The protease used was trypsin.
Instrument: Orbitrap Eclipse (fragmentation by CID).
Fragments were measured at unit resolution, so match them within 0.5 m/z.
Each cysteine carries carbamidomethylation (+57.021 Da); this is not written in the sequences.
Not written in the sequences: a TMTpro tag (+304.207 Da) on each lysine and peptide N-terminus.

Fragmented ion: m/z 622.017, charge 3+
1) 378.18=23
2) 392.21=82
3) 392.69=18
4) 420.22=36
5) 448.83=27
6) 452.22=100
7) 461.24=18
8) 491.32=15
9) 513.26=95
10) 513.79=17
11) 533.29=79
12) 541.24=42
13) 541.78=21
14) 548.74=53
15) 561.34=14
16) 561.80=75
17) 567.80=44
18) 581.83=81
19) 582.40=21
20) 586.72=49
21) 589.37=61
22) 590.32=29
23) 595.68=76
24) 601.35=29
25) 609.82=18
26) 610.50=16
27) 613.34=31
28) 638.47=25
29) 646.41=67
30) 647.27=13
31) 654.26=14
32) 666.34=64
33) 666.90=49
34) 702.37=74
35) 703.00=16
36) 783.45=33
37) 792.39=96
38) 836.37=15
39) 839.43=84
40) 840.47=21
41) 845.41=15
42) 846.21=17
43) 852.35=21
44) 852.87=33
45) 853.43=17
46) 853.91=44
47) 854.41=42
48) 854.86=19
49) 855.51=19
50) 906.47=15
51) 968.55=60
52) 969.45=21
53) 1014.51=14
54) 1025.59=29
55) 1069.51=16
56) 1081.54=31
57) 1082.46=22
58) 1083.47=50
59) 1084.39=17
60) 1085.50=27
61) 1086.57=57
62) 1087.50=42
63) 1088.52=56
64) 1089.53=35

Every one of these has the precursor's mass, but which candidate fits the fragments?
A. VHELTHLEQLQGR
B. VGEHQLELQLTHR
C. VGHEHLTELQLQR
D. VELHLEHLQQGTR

D, peptide VELHLEHLQQGTR. Match counts for b and y ions: 7 for A, 8 for B, 3 for C and 20 for D.

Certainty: confident, 99%
Ion assignments:
* 513.26 = b6^2
* 839.43 = y7
* 392.21 = b4^2
* 581.83 = b7^2
* 533.29 = b2
* 702.37 = y6 or b9^2
* 646.41 = b3
* 666.34 = y11^2
* 589.37 = y5
* 968.55 = y8
* 541.24 = y9^2
* 420.22 = y7^2
* 783.45 = b4
* 1081.54 = y9
* 590.32 = y5 iso1
* 1025.59 = b6
* 448.83 = b5^2
* 638.47 = b8^2
* 1082.46 = y9 iso1
* 969.45 = y8 iso1
* 840.47 = y7 iso1
* 461.24 = y4
* 609.82 = y10^2
* 845.41 = b12^2
* 647.27 = b3 iso1